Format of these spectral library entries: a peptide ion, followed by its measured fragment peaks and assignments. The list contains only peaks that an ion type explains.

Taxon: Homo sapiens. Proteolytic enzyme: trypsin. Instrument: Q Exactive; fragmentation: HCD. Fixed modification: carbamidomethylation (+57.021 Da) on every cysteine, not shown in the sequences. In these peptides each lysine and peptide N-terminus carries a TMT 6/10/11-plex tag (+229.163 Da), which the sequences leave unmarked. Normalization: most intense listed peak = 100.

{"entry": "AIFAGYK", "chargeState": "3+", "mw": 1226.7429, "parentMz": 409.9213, "x": [120.081, 136.076, 230.170, 270.173, 273.212, 301.207, 359.249, 376.276, 386.297, 414.291, 533.365, 539.339, 561.360, 596.360, 604.402, 632.397, 667.398, 689.419], "rel": [43, 63, 36, 3, 18, 70, 3, 98, 23, 100, 16, 22, 61, 32, 3, 12, 8, 13], "assignment": ["immonium F", "immonium Y", "intact tag", "y2++", "a1+", "b1+", "y1-NH3+", "y1+", "a2+", "b2+", "a3+", "y2+", "b3+", "y3+", "a4+", "b4+", "y4+", "b5+"]}
Reliability: 0.99

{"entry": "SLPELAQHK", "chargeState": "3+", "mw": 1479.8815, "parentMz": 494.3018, "x": [230.170, 257.171, 289.207, 312.685, 317.202, 340.187, 359.248, 376.276, 402.291, 412.276, 430.286, 513.335, 527.338, 623.384, 624.368, 628.387, 641.395, 656.382, 712.430, 741.470, 769.465, 840.501], "rel": [95, 29, 4, 14, 28, 2, 3, 97, 17, 3, 79, 42, 2, 3, 16, 28, 9, 100, 7, 11, 27, 11], "assignment": ["intact tag", "y2++", "a1+", "y3-NH3++", "b1+", "internal LPE", "y1-NH3+", "y1+", "a2+", "b2-H2O+", "b2+", "y2+", "b3+", "y3-H2O+", "y3-NH3+", "a4+", "y3+", "b4+", "y4+", "a5+", "b5+", "b6+"]}
Reliability: 0.99

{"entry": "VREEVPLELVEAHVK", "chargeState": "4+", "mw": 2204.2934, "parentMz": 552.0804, "x": [181.108, 183.149, 209.103, 209.140, 211.144, 215.139, 229.119, 230.170, 237.134, 243.134, 243.173, 306.705, 320.135, 338.146, 340.187, 342.204, 342.224, 372.216, 376.276, 406.745, 421.750, 453.272, 456.279, 468.313, 470.277, 475.344, 512.820, 526.819, 568.333, 577.342, 591.340, 597.355, 612.403, 633.884, 647.882, 683.442, 697.416, 715.432, 726.398, 743.424, 761.937, 794.475, 797.457, 812.483, 814.497, 825.467, 842.493, 911.551, 1024.639, 1052.630, 1153.675, 1181.672, 1266.762, 1294.759], "rel": [3, 3, 8, 7, 3, 1, 3, 10, 4, 3, 1, 18, 1, 2, 7, 1, 4, 14, 52, 2, 11, 3, 2, 1, 12, 56, 9, 18, 1, 13, 100, 2, 16, 7, 50, 6, 16, 1, 6, 6, 15, 3, 4, 7, 2, 6, 6, 2, 2, 4, 2, 18, 2, 4], "assignment": ["internal AH-CO", "internal PL-CO", "internal AH", "internal HV-CO", "internal PL", "internal LE-CO", "internal EV", "intact tag", "internal HV", "internal LE", "b2++", "y3++", "internal EAH-H2O", "internal EAH", "internal PLE", "internal ELV", "y4++", "b4++", "y1+", "y5++", "b5++", "internal PLEL", "y6++", "b2-NH3+", "b6++", "y2+", "y7++", "b7++", "y8-H2O++", "y8++", "b8++", "b3-NH3+", "y3+", "y9++", "b9++", "y4+", "b10++", "a4+", "b4-NH3+", "b4+", "b11++", "y5-H2O+", "b12++", "y5+", "a5+", "b5-NH3+", "b5+", "y6+", "y7+", "b7+", "y8+", "b8+", "y9+", "b9+"]}
Reliability: 0.99

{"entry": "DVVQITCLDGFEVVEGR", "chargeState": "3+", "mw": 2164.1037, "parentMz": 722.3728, "x": [120.081, 133.043, 158.092, 175.119, 177.102, 197.129, 201.124, 205.097, 215.114, 215.139, 228.134, 229.118, 230.170, 232.140, 246.127, 262.086, 274.122, 277.119, 286.140, 320.124, 327.202, 334.140, 344.158, 345.197, 361.183, 375.170, 389.149, 416.271, 433.209, 444.266, 449.166, 460.252, 490.196, 515.339, 543.335, 559.320, 643.399, 671.394, 688.364, 756.486, 784.477, 835.432, 867.516, 874.445, 885.526, 892.453, 989.463, 1007.480, 1017.561, 1045.559, 1102.554, 1120.565, 1280.595, 1363.633, 1381.640], "rel": [20, 10, 6, 11, 5, 6, 5, 5, 4, 4, 2, 7, 14, 29, 10, 7, 4, 5, 3, 4, 3, 6, 3, 21, 12, 2, 6, 11, 4, 50, 5, 14, 2, 7, 74, 19, 11, 100, 17, 4, 21, 8, 13, 2, 9, 41, 3, 28, 3, 3, 2, 9, 9, 2, 6], "assignment": ["immonium F", "immonium C(cam)", "y1-NH3+", "y1+", "internal GF-CO", "internal IT-H2O", "internal LD-CO", "internal GF", "y2-NH3+", "internal IT", "internal VQ", "internal LD", "intact tag", "y2+", "internal CL-CO", "internal TC", "internal CL", "internal FE", "internal LDG", "internal DGF", "internal VVQ", "internal GFE", "y3-NH3+", "b1+", "y3+", "internal ITC", "internal CLD", "a2+", "internal LDGF", "b2+", "internal DGFE", "y4+", "internal TCLD", "a3+", "b3+", "y5+", "a4+", "b4+", "y6+", "a5+", "b5+", "y7+", "b6-H2O+", "y8-H2O+", "b6+", "y8+", "y9-H2O+", "y9+", "a7+", "b7+", "y10-H2O+", "y10+", "y11+", "y12-H2O+", "y12+"]}
Reliability: 0.99

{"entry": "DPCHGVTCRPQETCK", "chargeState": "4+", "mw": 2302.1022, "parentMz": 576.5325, "x": [133.043, 195.088, 226.118, 230.095, 230.170, 258.090, 345.197, 370.173, 376.276, 398.684, 418.188, 442.250, 496.258, 536.307, 567.950, 574.283, 602.281, 637.354, 648.294, 653.642, 654.319, 704.847, 748.389, 754.381, 766.396, 773.884, 774.381, 782.891, 851.417, 894.460, 991.508], "rel": [6, 7, 9, 2, 47, 6, 100, 12, 18, 33, 2, 14, 2, 11, 6, 36, 67, 15, 3, 2, 8, 36, 2, 17, 6, 2, 6, 60, 10, 2, 22], "assignment": ["immonium C(cam)", "internal HG", "internal PQ", "internal PC-CO", "intact tag", "internal PC", "b1+", "b4++", "y1+", "b5++", "internal TCR", "b2+", "y6++", "y2+", "y12+++", "a3+", "b3+", "y3+", "b9-NH3++", "y14+++", "y8++", "y9++", "y4-H2O+", "y10++", "y4+", "y11-H2O++", "y11-NH3++", "y11++", "y12++", "y5+", "y6+"]}
Reliability: 0.99